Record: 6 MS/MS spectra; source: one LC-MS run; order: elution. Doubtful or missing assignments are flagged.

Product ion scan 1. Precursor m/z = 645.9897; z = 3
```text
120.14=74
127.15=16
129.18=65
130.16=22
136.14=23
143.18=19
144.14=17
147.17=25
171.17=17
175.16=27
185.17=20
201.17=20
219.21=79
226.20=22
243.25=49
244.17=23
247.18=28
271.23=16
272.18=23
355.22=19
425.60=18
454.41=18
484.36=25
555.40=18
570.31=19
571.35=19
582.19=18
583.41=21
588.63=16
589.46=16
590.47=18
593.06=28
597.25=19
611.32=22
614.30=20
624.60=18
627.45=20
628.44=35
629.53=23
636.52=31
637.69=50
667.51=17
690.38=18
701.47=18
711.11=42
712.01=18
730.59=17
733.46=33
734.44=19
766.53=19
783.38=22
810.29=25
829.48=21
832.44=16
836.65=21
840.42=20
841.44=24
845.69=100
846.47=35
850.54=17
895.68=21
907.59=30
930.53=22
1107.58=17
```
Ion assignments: 147.17 = y1 +K, 484.36 = y4 +HEA, 583.41 = y5 +V, 850.54 = y8 +PGI, 907.59 = y9 +G, 454.41 = y9++, 766.53 = y14++, 810.29 = y15++ +S, 845.69 = y16++ +A, 247.18 = b2 +FV, 930.53 = b8, 895.68 = b17++, 129.18 = y1-H2O, 201.17 = y2-NH3, 832.44 = y8-H2O, 783.38 = b7-H2O, 219.21 = a2, 120.14 = immonium F
Top hit: FVASSH(+57.02)DEVGPGIVHEAK - 0.55; alternatively FVASSHDE(+57.02)VGPGIVHEAK - 0.10; alternatively FVASSHD(+57.02)EVGPGIVHEAK - 0.10
The site of the modification is ambiguous.
Observed mass: 1934.947 Da

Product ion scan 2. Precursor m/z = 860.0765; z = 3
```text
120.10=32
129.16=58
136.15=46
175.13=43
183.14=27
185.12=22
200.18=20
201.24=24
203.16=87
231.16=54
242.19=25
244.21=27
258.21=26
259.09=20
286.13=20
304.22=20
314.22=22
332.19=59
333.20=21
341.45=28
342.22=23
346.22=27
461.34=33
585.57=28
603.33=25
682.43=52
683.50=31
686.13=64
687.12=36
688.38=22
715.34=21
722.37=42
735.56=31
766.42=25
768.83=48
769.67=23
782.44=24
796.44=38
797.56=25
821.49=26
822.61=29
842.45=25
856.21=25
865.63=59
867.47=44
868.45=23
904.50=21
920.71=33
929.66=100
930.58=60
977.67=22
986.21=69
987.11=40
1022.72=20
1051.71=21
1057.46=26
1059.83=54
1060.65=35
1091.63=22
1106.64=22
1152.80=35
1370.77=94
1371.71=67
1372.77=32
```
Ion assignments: 175.13 = y1 +R, 603.33 = y6, 766.42 = y7 +Y, 929.66 = y8 +Y, 1370.77 = y12, 686.13 = y12++, 735.56 = y13++ +V, 856.21 = y15++ +IQ, 920.71 = y16++ +E, 1022.72 = y18++ +FG, 682.43 = y18+++, 231.16 = b2 +TE, 332.19 = b3 +T, 341.45 = b6++ +DSF, 867.47 = b8 +GE, 314.22 = b3-H2O, 203.16 = a2, 304.22 = a3, 120.10 = immonium F, 136.15 = immonium Y, 868.45 = b8 isotope, 930.58 = y8 isotope, 1371.71 = y12 isotope
Top hit: TETDSFGEIQVPSEKYYGAQTAR at M+1 - 0.99
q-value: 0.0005; Observed mass: 2577.208 Da (M+1 peak)

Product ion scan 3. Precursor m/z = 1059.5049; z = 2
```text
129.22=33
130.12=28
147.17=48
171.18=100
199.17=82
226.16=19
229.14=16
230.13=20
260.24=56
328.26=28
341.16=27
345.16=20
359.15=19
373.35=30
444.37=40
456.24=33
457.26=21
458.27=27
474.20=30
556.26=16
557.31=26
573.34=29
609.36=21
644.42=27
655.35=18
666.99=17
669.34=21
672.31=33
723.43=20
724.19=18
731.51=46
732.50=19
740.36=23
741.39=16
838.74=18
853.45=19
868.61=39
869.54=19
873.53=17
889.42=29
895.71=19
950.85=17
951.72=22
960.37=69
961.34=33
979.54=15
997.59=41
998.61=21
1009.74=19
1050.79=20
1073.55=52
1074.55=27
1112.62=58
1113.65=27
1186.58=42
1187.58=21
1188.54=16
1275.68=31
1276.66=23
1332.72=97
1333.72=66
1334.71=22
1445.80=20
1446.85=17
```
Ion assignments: 147.17 = y1 +K, 260.24 = y2 +I, 373.35 = y3 +L, 444.37 = y4 +A, 573.34 = y5 +E, 644.42 = y6 +A, 731.51 = y7 +S, 868.61 = y8 +H, 997.59 = y9 +E, 1112.62 = y10 +D, 1275.68 = y11 +Y, 1332.72 = y12 +G, 666.99 = y12++, 1445.80 = y13 +L, 723.43 = y13++, 838.74 = y15++ +DD, 895.71 = y16++ +N, 960.37 = y17++ +E, 1009.74 = y18++ +V, 199.17 = b2 +VV, 328.26 = b3 +E, 557.31 = b5 +ND, 672.31 = b6 +D, 129.22 = y1-H2O, 979.54 = y9-H2O, 655.35 = b6-NH3, 171.18 = a2, 732.50 = y7 isotope, 869.54 = y8 isotope, 998.61 = y9 isotope, 1113.65 = y10 isotope, 1276.66 = y11 isotope, 1333.72 = y12 isotope, 1446.85 = y13 isotope
Top hit: VVENDDLGYDEHSAEALIK at M+1 - 0.99
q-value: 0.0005; Observed mass: 2116.995 Da (M+1 peak)

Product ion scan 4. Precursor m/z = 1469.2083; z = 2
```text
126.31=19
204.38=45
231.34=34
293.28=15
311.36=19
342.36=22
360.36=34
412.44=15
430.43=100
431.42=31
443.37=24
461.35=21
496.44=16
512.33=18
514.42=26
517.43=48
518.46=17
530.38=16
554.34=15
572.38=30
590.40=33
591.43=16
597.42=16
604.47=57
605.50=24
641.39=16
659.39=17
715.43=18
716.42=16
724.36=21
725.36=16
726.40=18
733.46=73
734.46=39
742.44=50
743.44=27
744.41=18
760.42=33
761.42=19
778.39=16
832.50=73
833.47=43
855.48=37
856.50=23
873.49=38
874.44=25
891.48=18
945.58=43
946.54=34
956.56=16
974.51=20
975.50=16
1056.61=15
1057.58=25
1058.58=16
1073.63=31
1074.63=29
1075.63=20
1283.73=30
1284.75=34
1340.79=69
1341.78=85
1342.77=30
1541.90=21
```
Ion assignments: 204.38 = y2 +GK, 430.43 = y4 +PE, 517.43 = y5 +S, 604.47 = y6 +S, 733.46 = y7 +E, 832.50 = y8 +V, 945.58 = y9 +I, 1073.63 = y10 +Q, 1283.73 = y12 +PI, 1340.79 = y13 +G, 231.34 = b2 +TE, 360.36 = b3 +E, 461.35 = b4 +T, 590.40 = b5 +E, 778.39 = b7 +ST, 891.48 = b8 +I, 412.44 = y4-H2O, 715.43 = y7-H2O, 1056.61 = y10-NH3, 342.36 = b3-H2O, 443.37 = b4-H2O, 572.38 = b5-H2O, 659.39 = b6-H2O, 760.42 = b7-H2O, 873.49 = b8-H2O, 974.51 = b9-H2O, 431.42 = y4 isotope, 518.46 = y5 isotope, 591.43 = b5 isotope, 605.50 = y6 isotope, 734.46 = y7 isotope, 761.42 = b7-H2O isotope, 833.47 = y8 isotope, 874.44 = b8-H2O isotope
Top hit: TEETESTITTTTTAEGPIQIVESSPEGK at M+1 - 0.99
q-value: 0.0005; Observed mass: 2936.402 Da (M+1 peak)

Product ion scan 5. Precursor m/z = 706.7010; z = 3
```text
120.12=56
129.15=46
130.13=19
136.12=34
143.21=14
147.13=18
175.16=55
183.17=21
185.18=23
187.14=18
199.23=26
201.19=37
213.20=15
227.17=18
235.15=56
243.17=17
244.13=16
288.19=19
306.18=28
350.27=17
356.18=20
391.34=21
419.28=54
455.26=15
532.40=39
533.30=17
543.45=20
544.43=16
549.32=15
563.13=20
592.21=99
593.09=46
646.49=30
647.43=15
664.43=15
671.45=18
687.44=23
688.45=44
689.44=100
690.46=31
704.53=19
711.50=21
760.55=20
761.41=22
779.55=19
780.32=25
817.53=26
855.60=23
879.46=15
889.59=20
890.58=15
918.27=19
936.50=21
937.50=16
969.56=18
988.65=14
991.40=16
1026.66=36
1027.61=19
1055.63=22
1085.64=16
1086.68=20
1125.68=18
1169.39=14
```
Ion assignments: 175.16 = y1 +R, 288.19 = y2 +I, 687.44 = y7, 855.60 = y9 +PA, 969.56 = y11 +GG, 1026.66 = y12 +G, 1125.68 = y13 +V, 235.15 = b2 +FS, 350.27 = b3 +D, 780.32 = b7, 879.46 = b8 +V, 671.45 = b14-H2O++, 120.12 = immonium F, 1027.61 = y12 isotope
Top hit: FSDESDVVIVGGGPAGLSAAIR at M+1 - 0.99
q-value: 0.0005; Observed mass: 2117.081 Da (M+1 peak)

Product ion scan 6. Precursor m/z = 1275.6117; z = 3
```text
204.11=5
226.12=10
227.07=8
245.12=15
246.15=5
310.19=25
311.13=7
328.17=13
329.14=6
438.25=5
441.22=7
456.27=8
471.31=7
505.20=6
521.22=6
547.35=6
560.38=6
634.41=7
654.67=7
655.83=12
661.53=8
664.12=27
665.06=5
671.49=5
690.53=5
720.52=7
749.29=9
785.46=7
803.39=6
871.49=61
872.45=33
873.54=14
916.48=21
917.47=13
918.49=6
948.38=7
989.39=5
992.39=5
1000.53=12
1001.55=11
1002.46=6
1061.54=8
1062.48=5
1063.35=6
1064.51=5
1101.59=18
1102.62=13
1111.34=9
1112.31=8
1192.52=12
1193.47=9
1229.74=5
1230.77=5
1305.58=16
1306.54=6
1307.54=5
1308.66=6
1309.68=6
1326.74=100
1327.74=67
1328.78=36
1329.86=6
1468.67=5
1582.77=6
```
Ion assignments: 547.35 = y4, 661.53 = y5 +N, 871.49 = y7 +PI, 1000.53 = y8 +E, 1101.59 = y9 +T, 1229.74 = y10 +Q, 1326.74 = y11 +P, 664.12 = y11++, 720.52 = y12++ +L, 521.22 = b4, 1468.67 = b13, 1192.52 = b21++, 1308.66 = y11-H2O, 1309.68 = y11-NH3, 1111.34 = a10, 872.45 = y7 isotope, 1102.62 = y9 isotope, 1327.74 = y11 isotope
Top hit: IYPM(+15.99)PEYDGGEAELPETLFTNLPQTEPINC(+57.02)LVR at M+2 - 0.85
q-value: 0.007; Observed mass: 3823.813 Da (M+2 peak)

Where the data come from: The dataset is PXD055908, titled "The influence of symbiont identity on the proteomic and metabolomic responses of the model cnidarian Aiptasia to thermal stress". organism=Exaiptasia diaphana. The sample: material: host tissue fraction (symbionts removed). Digest: trypsin. MS/MS on Orbitrap Fusion Lumos, fragmentation by HCD. The fragment scans are low resolution (about ±0.5 m/z).